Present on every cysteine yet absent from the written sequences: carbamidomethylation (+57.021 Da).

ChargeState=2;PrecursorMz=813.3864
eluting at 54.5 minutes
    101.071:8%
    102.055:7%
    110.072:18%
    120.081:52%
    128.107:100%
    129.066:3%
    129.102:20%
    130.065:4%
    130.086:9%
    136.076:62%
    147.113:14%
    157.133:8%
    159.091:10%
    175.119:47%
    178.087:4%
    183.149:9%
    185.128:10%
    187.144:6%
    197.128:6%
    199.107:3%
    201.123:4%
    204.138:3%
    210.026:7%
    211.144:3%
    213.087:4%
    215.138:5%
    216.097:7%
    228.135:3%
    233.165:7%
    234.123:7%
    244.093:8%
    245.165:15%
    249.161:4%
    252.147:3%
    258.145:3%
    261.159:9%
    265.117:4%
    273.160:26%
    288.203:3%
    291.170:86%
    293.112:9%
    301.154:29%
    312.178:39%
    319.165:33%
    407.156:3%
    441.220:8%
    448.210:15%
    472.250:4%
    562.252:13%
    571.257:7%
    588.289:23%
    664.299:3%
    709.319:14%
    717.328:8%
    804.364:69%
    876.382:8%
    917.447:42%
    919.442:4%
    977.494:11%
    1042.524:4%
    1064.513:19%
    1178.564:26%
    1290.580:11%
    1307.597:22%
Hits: {"[+42.0106]-LYENFISEFEHR": 0.99}
Chemical formula: C75H104N18O23
Mass error: +3.7 ppm
Cleavages seen: 10 of 11
Protein's organism: Homo sapiens
Measured neutral mass: 1624.758 Da
Order not shown by the fragments: L1-Y2
Peak labels: 175.12: y1+ | 312.18: y2+ | 441.22: y3+ | 588.29: y4+ | 717.33: y5+ | 804.36: y6+ | 917.45: y7+ | 1064.51: y8+ | 1178.56: y9+ | 1307.60: y10+ | 319.17: b2+ | 448.21: b3+ | 562.25: b4+ | 709.32: b5+ | 571.26: y4-NH3+ | 1290.58: y10-NH3+ | 301.15: b2-H2O+ | 128.11: a1+ | 291.17: a2+ | 201.12: int IS | 216.10: int EN-CO | 233.17: int FI-CO | 244.09: int EN | 261.16: int FI | 265.12: int YE-CO | 293.11: int YE | 407.16: int YEN | 102.06: Imm-E | 110.07: Imm-H | 120.08: Imm-F | 136.08: Imm-Y

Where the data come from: This one is from Homo sapiens. Experimental condition: material: ejaculated spermatozoa. Digested with trypsin. Spectra were acquired by HCD fragmentation.